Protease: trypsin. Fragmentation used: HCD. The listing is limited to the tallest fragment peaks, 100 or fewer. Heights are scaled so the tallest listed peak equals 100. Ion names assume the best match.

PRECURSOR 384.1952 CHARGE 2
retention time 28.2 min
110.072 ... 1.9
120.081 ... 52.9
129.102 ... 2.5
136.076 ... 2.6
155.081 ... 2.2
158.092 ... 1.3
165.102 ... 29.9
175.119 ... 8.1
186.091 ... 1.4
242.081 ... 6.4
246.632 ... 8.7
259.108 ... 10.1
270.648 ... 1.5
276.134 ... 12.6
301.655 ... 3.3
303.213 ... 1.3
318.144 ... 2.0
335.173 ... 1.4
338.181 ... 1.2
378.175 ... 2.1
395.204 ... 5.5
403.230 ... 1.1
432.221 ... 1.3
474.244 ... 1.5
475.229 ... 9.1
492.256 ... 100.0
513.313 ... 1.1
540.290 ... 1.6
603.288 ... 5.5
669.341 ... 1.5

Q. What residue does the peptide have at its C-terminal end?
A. Arginine [R].

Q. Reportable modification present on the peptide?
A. No, there is none to report.

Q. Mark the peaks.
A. 175.119 is y1, 338.181 is y2, 395.204 is y3, 492.256 is y4, 246.632 is y4^2, 276.134 is b2, 158.092 is y1-17, 378.175 is y3-17, 474.244 is y4-18, 475.229 is y4-17, 603.288 is y5-17, 259.108 is b2-17, 155.081 is internal PG, 318.144 is internal PGY, 120.081 is Imm-F, 136.076 is Imm-Y

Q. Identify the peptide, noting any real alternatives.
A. FQPGYR
Reliability: strong

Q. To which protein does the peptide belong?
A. Mitogen-activated protein kinase 1 (MAPK1, P28482), residues 354 to 359.

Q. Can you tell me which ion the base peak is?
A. m/z 492.256 represents y4, namely the last 4 residues (PGYR), charge 1+.

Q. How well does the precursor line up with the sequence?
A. m/z calculated: 384.1954. Resulting error: -0.5 ppm.